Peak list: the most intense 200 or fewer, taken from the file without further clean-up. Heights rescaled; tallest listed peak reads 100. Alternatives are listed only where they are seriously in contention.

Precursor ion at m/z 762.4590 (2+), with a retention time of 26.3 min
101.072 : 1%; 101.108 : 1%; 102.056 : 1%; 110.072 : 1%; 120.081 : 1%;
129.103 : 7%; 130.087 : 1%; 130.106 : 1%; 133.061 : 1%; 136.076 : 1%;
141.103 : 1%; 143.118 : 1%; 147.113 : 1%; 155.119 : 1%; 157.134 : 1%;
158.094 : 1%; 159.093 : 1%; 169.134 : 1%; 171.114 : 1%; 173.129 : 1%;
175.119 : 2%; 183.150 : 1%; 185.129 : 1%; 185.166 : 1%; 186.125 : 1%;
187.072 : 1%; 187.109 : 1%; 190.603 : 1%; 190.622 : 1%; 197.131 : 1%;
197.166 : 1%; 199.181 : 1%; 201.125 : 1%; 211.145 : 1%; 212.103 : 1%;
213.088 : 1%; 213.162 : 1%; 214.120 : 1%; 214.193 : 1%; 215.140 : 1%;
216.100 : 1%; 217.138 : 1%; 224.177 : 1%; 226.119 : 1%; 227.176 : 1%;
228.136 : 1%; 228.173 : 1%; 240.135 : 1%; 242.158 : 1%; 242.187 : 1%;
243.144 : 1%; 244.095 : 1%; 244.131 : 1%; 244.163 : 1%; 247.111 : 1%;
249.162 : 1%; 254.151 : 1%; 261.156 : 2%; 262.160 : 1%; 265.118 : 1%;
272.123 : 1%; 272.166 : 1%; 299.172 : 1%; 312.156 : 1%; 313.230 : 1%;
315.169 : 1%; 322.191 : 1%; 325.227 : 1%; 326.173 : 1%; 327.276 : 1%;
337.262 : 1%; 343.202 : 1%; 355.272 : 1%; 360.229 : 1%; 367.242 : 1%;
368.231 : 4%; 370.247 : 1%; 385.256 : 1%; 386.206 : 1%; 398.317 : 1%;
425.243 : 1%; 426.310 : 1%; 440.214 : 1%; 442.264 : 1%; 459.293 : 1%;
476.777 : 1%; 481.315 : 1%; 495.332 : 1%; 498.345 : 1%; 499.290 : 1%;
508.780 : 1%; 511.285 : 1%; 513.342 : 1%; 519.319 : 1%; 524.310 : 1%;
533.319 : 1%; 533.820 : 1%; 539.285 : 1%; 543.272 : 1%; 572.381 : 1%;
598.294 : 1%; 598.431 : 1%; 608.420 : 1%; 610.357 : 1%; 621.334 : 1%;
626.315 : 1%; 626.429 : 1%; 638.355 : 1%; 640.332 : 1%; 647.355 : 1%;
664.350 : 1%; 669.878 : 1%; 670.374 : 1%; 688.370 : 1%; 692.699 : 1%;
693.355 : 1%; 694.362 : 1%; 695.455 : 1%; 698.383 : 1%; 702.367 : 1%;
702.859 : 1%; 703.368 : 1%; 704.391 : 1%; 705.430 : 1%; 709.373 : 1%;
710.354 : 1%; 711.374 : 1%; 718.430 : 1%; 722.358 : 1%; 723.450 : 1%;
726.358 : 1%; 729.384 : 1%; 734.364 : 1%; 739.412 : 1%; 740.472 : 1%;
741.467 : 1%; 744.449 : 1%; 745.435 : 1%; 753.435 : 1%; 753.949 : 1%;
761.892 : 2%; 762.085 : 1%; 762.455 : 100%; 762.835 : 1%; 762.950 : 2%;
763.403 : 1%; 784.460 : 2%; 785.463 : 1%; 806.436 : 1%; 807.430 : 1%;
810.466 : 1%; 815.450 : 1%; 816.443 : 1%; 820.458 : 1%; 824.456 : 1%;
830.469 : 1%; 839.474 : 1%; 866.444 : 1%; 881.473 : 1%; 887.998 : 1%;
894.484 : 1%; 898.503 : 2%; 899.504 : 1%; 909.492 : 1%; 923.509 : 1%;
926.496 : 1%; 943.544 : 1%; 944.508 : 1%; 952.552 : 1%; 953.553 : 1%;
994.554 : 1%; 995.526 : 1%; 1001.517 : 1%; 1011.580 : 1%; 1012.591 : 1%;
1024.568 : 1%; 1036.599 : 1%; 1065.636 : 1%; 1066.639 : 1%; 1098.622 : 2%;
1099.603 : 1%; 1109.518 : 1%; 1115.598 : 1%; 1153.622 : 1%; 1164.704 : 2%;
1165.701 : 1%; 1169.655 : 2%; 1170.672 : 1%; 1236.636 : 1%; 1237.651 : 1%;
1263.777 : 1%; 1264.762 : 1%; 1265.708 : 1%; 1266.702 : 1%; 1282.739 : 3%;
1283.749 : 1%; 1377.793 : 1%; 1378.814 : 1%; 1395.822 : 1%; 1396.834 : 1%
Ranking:
1) KILASLNPDIVVNK (confidence 0.90)
Mods: none | Formula: C69H122N18O20 | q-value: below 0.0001 | Source protein: Uncharacterized protein (MMP1317, Q6LXN2) | Location: 167-180 | Observed mass: 1522.903 Da | Residues whose order the peaks leave open: P8-D9
Assigned peaks:
- y1 +K, 147.113
- y2 +N, 261.156
- y3 +V, 360.229
- y4 +V, 459.293
- y5 +I, 572.381
- y7 +PD, 784.460
- y8 +N, 898.503
- y9 +L, 1011.580
- y10 +S, 1098.622
- y11 +A, 1169.655
- y12 +L, 1282.739
- y13 +I, 1395.822
- b2 +KI, 242.187
- b3 +L, 355.272
- b4 +A, 426.310
- b5 +S, 513.342
- b6 +L, 626.429
- b7 +N, 740.472
- b9 +PD, 952.552
- b9++, 476.777
- b10 +I, 1065.636
- b10++, 533.319
- b11 +V, 1164.704
- b12 +V, 1263.777
- y1-H2O, 129.103
- y1-NH3, 130.087
- y2-H2O, 243.144
- y2-NH3, 244.131
- y3-NH3, 343.202
- y4-NH3, 442.264
- y8-NH3, 881.473
- y9-NH3, 994.554
- y12-NH3, 1265.708
- y13-NH3, 1378.814
- b2-H2O, 224.177
- b3-H2O, 337.262
- b5-H2O, 495.332
- b6-H2O, 608.420
- b7-NH3, 723.450
- b10-H2O++, 524.310
- a1, 101.108
- a2, 214.193
- a3, 327.276
- a4, 398.317
- a6, 598.431
- prec-NH3++, 753.949
- LA-CO internal, 157.134
- SL-CO internal, 173.129
- LA internal, 185.129
- IV-CO internal, 185.166
- VN-CO internal, 186.125
- IL-CO internal, 199.181
- SL internal, 201.125
- NP internal, 212.103
- PD internal, 213.088
- IV internal, 213.162
- VN internal, 214.120
- IL internal, 227.176
- LN internal, 228.136
- SLN internal, 315.169
- PDI internal, 326.173
- ASLN internal, 386.206
- PDIV internal, 425.243
- LNPD internal, 440.214
- PDIVVN internal, 638.355
- y1-H2O 13C, 130.106
- y2 13C, 262.160
- b10++ 13C, 533.820
- y7 13C, 785.463
- y8 13C, 899.504
- b9 13C, 953.553
- y9 13C, 1012.591
- b10 13C, 1066.639
- b11 13C, 1165.701
- y12-NH3 13C, 1266.702
- y12 13C, 1283.749
- y13 13C, 1396.834

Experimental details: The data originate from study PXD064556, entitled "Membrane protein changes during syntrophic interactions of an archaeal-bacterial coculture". Species in the dataset: Nitratidesulfovibrio vulgaris str. Hildenborough and Methanococcus maripaludis S2. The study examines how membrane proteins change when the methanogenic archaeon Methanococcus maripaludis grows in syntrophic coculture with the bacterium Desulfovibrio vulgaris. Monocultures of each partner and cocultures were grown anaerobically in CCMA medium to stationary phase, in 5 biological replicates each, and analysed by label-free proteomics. The sample: treatment: monoculture; material: whole cells; medium: CCMA medium, anaerobic, 37 °C; time: stationary phase. Proteins were subjected to digestion with trypsin. Acquisition details: instrument Orbitrap Exploris 480, fragmentation HCD.